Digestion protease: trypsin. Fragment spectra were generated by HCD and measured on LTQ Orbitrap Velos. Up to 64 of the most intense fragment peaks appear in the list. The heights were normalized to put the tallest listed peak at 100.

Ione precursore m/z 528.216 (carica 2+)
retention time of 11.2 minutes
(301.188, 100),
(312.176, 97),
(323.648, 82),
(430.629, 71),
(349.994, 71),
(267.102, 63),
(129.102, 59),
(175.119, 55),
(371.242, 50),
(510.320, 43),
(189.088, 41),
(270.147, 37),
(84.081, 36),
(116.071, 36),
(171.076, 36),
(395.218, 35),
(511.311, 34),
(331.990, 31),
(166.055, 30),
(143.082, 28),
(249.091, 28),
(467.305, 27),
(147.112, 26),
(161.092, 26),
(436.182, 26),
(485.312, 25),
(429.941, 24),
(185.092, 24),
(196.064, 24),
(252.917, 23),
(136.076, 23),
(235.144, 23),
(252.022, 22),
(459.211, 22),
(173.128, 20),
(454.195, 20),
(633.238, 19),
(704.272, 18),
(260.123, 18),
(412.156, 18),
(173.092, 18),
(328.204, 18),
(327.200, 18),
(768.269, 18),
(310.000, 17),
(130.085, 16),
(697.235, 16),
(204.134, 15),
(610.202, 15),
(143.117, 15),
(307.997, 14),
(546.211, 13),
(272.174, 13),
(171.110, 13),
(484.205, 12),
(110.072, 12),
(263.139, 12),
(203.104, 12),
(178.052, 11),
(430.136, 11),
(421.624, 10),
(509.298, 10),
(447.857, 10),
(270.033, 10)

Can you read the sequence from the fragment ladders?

Neutral precursor mass: 1054.417 Da, from m/z 528.216 at charge 2+.

Series: y; read from: C-terminus; start: water plus a proton (19.018):
y1 175.119: +156.101 = R
y2 312.176: +137.057 = H
y3 459.211: +147.035 = M(+15.99)
y4 610.202: +150.991 = C(+47.98)
y5 697.235: +87.033 = S
y6 768.269: +71.034 = A
The gap from the last y ion to the whole peptide (MH+) is 287.16, which corresponds to possibly M + R (order not shown)

The steps fix [287.16]ASC(+47.98)M(+15.99)HR, where a mass stands for residues that they leave open.

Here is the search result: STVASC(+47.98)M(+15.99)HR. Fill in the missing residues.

287.16 Da is STV, whose residues add up to 287.148.
Calculated mass 1054.417 Da; observed 1054.417 Da.

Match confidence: high
Ions assigned:
m/z 110.072: Imm-H
m/z 161.092: a2
m/z 171.076: b2-18
m/z 175.119: y1
m/z 189.088: b2
m/z 270.147: b3-18
m/z 312.176: y2
m/z 459.211: y3
m/z 610.202: y4
m/z 633.238: y5-64
m/z 697.235: y5
m/z 704.272: y6-64
m/z 768.269: y6